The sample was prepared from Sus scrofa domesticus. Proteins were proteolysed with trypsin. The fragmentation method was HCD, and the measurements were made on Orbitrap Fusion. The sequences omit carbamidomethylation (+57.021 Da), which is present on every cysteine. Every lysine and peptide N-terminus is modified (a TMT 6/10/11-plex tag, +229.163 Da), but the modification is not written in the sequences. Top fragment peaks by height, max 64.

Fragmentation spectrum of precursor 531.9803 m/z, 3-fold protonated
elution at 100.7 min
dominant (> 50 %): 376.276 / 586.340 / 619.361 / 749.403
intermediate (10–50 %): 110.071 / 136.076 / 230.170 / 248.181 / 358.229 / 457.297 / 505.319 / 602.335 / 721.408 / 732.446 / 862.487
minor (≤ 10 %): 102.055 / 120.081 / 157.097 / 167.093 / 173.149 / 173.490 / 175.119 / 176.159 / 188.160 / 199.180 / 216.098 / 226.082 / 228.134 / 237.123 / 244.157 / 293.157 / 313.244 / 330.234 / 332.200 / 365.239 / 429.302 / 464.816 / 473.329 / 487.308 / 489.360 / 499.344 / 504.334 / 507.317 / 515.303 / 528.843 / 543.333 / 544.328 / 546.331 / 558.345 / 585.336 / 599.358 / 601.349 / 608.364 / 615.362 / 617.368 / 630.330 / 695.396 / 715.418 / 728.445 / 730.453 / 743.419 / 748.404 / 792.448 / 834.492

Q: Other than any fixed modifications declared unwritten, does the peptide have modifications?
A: None.

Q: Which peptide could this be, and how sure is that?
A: QVEYLINEK
ID confidence: very high
Close rivals: none

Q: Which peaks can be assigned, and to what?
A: 376.276: y1; 505.319: y2; 619.361: y3; 732.446: y4; 358.229: b1; 457.297: b2; 586.340: b3; 749.403: b4; 862.487: b5; 487.308: y2-H2O; 244.157: y2-H2O(2+); 601.349: y3-H2O; 602.335: y3-NH3; 715.418: y4-NH3; 330.234: a1; 429.302: a2; 558.345: a3; 721.408: a4; 834.492: a5; 228.134: IN internal; 102.055: imm. E; 136.076: imm. Y; 230.170: whole tag

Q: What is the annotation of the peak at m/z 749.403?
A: m/z 749.403 is b4: the first 4 residues (QVEY), charge 1+.